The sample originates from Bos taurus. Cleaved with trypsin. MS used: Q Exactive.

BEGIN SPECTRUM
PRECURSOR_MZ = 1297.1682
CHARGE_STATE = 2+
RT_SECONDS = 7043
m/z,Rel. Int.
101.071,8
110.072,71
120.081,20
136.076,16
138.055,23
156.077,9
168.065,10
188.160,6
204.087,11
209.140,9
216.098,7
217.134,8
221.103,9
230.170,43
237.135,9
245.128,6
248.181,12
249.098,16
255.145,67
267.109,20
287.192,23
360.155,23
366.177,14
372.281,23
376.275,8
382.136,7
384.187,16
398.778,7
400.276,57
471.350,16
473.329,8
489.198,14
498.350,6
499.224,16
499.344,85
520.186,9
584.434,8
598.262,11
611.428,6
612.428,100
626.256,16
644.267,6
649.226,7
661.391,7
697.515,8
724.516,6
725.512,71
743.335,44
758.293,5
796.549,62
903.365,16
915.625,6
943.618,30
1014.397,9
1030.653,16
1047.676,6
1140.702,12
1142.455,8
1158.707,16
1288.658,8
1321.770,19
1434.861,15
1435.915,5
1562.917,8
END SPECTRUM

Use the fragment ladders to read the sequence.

Charge 2+ and m/z 1297.1682 put the neutral mass of the precursor at 2592.322 Da.

y series, read from the C-terminus, starting from water plus a proton (19.018):
y2 255.145: +236.127 = possibly H + V
y3 384.187: +129.042 = E
y? 743.335: +359.148 = a gap (residues unknown)
y? 903.365: +160.030 = C(+57.02)
Step from the final y ion to the whole peptide (MH+): 1689.96 = a gap (residues unknown)

Series: b; read from: N-terminus; start: a proton (1.007):
b1 287.192: +286.185 = G with the terminal +229.16
b2 400.276: +113.084 = L/I
b3 499.344: +99.068 = V
b4 612.428: +113.084 = L/I
b5 725.512: +113.084 = L/I
b6 796.549: +71.037 = A
b7 943.618: +147.069 = F
b8 1030.653: +87.035 = S
b9 1158.707: +128.054 = Q
b10 1321.770: +163.063 = Y
b11 1434.861: +113.091 = L/I
b12 1562.917: +128.056 = Q

b 1562.917 plus y 903.365 differs from the neutral mass plus two protons by 128.05 = Q

Sequence with mass gaps: [TMT6plex]-GLVLLAFSQYLQQC[Carbamidomethyl][gap 359.148]E[gap 236.127]. L = Leu or Ile.

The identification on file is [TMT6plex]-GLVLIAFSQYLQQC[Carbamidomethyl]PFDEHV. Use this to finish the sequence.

The gap of 359.148 is PFD, calculated 359.148.
The gap of 236.127 is HV, calculated 236.127.
Total: 2592.325 Da calculated, 2592.322 Da from the precursor.

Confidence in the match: 99%
Peaks accounted for: 612.428: b4+ | 499.344: b3+ | 110.072: imm H | 725.512: b5+ | 255.145: y2+ | 796.549: b6+ | 400.276: b2+ | 743.335: y6+ | 230.170: intact tag | 943.618: b7+ | 360.155: int PFD | 287.192: b1+ | 372.281: a2+ | 267.109: int EH | 120.081: imm F | 1321.770: b10+ | 384.187: y3+ | 136.076: imm Y | 249.098: int EH-H2O | 1030.653: b8+ | 1158.707: b9+ | 471.350: a3+ | 626.256: int PFDEH | 903.365: y7+ | 1434.861: b11+ | 489.198: int PFDE | 366.177: y3-H2O+ | 1140.702: b9-H2O+ | 237.135: y2-H2O+ | 520.186: int C[Carbamidomethyl]PFD | 1014.397: y8-NH3+ | 584.434: a4+ | 697.515: a5+ | 217.134: int PF-CO | 101.071: imm Q | 1142.455: y9-NH3+ | 1562.917: b12+ | 1288.658: p-NH3++ | 382.136: int DEH | 216.098: int SQ | 915.625: a7+ | 245.128: int PF